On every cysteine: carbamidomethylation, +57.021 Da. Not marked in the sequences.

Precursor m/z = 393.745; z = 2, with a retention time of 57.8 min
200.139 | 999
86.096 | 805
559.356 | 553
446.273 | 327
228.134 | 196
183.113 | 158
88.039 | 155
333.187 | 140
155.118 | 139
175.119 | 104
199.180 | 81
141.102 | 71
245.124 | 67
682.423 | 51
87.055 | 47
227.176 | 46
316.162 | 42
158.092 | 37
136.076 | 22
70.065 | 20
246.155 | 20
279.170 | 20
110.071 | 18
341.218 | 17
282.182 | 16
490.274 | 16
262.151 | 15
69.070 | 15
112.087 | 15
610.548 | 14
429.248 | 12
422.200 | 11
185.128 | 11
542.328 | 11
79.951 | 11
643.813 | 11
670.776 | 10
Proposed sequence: NIILASR
Assignment confidence: 0.99
Modifications: none
Backbone bonds with an ion: 5 of 6
Stretches of unproven order: N1-I2
Explained peaks:
200.139 | 999 a2
86.096 | 805 imm(L/I)
559.356 | 553 y5
446.273 | 327 y4
228.134 | 196 b2
183.113 | 158 ?
88.039 | 155 ?
333.187 | 140 y3
155.118 | 139 ?
175.119 | 104 y1
199.180 | 81 internal-II-CO
141.102 | 71 ?
245.124 | 67 y2-NH3
682.423 | 51 ?
87.055 | 47 a1
227.176 | 46 internal-II
316.162 | 42 y3-NH3
158.092 | 37 y1-NH3
136.076 | 22 ?
70.065 | 20 ?
246.155 | 20 ?
279.170 | 20 ?
110.071 | 18 ?
341.218 | 17 b3
282.182 | 16 ?
490.274 | 16 ?
262.151 | 15 y2
69.070 | 15 ?
112.087 | 15 imm(R-NH3)
610.548 | 14 ?
429.248 | 12 y4-NH3
422.200 | 11 ?
185.128 | 11 internal-LA
542.328 | 11 y5-NH3
79.951 | 11 ?
643.813 | 11 ?
670.776 | 10 ?

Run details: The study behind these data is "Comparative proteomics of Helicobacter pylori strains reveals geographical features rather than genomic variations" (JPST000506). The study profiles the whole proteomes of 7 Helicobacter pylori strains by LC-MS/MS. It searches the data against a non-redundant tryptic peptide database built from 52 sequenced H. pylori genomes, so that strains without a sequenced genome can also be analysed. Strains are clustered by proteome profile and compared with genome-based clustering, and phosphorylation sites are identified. Sample conditions: organism: Helicobacter pylori. Peptides were generated by digestion with trypsin.